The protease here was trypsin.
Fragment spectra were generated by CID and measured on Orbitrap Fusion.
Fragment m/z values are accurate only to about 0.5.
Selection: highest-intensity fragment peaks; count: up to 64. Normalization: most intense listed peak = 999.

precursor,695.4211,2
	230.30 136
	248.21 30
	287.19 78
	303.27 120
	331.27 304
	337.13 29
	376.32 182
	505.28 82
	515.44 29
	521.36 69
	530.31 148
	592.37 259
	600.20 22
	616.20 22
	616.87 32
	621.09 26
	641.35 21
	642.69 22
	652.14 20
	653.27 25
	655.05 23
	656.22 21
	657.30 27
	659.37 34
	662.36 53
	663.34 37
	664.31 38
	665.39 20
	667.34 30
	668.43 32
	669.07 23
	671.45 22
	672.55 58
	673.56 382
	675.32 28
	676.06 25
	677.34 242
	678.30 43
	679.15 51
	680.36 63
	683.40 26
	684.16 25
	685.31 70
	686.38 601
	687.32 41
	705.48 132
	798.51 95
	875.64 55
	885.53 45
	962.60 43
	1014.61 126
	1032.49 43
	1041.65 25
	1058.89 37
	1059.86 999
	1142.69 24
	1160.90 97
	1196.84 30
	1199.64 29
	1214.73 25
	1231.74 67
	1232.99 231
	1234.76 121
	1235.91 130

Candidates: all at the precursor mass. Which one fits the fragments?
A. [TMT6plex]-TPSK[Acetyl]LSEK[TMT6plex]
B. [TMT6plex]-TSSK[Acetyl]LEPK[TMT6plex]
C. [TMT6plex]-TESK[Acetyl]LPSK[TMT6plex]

The answer is A, [TMT6plex]-TPSK[Acetyl]LSEK[TMT6plex]. Looking at matched b and y ions, we get 14 for A, 8 for B and 7 for C.

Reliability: 0.99
Peaks accounted for:
303.27 → a1
331.27 → b1
376.32 → y1
505.28 → y2
515.44 → b3
530.31 → y7^2
592.37 → y3
667.34 → b4-18
668.43 → b4-17
685.31 → b4
686.38 → prec-18^2
705.48 → y4
798.51 → b5
875.64 → y5
885.53 → b6
962.60 → y6
1014.61 → b7
1041.65 → y7-18
1059.86 → y7